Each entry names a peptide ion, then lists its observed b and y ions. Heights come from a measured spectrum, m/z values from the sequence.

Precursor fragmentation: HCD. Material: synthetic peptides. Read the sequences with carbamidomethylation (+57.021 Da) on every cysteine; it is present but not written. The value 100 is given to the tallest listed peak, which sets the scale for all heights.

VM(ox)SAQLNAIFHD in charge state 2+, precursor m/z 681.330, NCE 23
247.111:52 [b2] 271.104:13 [y2] 334.143:16 [b3] 405.180:13 [b4] 418.172:20 [y3] 479.243:1 [y8++]
531.256:15 [y4] 533.239:11 [b5] 558.278:2 [y10++] 602.293:12 [y5] 614.811:10 [b11++] 631.795:27 [y11++]
646.323:10 [b6] 716.336:26 [y6] 760.366:4 [b7] 829.420:26 [y7] 831.403:7 [b8] 944.487:6 [b9]
957.479:24 [y8] 1028.516:16 [y9] 1091.555:3 [b10] 1115.548:100 [y10] 1262.583:1 [y11]

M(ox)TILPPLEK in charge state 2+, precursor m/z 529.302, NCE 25
147.113:4 [y1] 249.090:39 [b2] 276.155:3 [y2] 292.176:2 [y5++] 348.718:2 [y6++] 362.174:40 [b3]
389.239:1 [y3] 405.260:1 [y7++] 455.784:1 [y8++] 475.258:14 [b4] 486.292:5 [y4] 572.311:1 [b5]
583.345:100 [y5] 669.364:1 [b6] 696.429:52 [y6] 782.448:1 [b7] 809.513:27 [y7] 910.561:5 [y8]
911.491:1 [b8]

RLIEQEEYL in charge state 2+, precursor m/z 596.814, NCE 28
132.102:13 [y1] 256.663:1 [b4++] 270.192:1 [b2] 295.165:28 [y2] 320.692:2 [b5++] 383.277:10 [b3]
385.214:5 [b6++] 424.208:1 [y3] 449.735:3 [b7++] 512.319:9 [b4] 531.267:1 [b8++] 640.378:13 [b5]
681.309:1 [y5] 769.420:23 [b6] 898.463:100 [b7] 1061.526:26 [b8]

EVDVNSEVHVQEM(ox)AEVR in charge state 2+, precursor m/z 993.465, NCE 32
175.119:74 [y1] 229.118:13 [b2] 274.187:76 [y2] 344.145:78 [b3] 403.230:14 [y3] 443.214:24 [b4]
474.267:28 [y4] 557.769:21 [y9++] 621.302:18 [y5] 644.289:15 [b6] 715.341:29 [y12++] 750.345:27 [y6]
772.362:35 [y13++] 773.331:42 [b7] 821.896:28 [y14++] 872.400:16 [b8] 878.404:83 [y7] 879.410:61 [y15++]
977.472:64 [y8] 1009.458:64 [b9] 1108.527:25 [b10] 1114.531:100 [y9] 1213.599:40 [y10] 1342.642:12 [y11]
1365.628:45 [b12] 1429.674:25 [y12] 1543.717:24 [y13]

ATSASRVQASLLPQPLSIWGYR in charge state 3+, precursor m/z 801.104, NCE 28
173.092:7 [b2] 175.119:8 [y1] 395.204:4 [y3] 436.733:5 [b9++] 480.249:12 [b10++] 496.272:20 [y8++]
536.791:14 [b11++] 574.294:3 [b6] 581.283:11 [y4] 593.333:6 [b12++] 608.827:65 [y10++] 665.369:11 [y11++]
673.363:3 [b7] 694.367:5 [y5] 781.399:16 [y6] 800.946:26 [y14++] 872.458:4 [b9] 894.483:3 [y7]
959.490:15 [b10] 991.536:100 [y8] 1072.575:43 [b11] 1119.595:5 [y9] 1185.659:81 [b12] 1216.647:86 [y10]
1410.770:5 [b14]

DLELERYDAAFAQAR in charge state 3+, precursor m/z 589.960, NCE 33
175.119:12 [y1] 229.118:29 [b2] 246.156:5 [y2] 296.664:4 [y5++] 358.161:9 [b3] 374.215:14 [y3]
445.252:37 [y4] 471.245:1 [b4] 517.743:2 [b8++] 553.262:1 [b9++] 584.797:11 [y10++] 592.320:38 [y5]
649.318:26 [y11++] 663.357:16 [y6] 705.860:61 [y12++] 734.394:16 [y7] 756.389:2 [b6] 761.862:16 [b13++]
770.381:100 [y13++] 849.421:5 [y8] 919.452:2 [b7] 1012.485:4 [y9] 1034.479:10 [b8] 1105.516:8 [b9]
1176.553:10 [b10]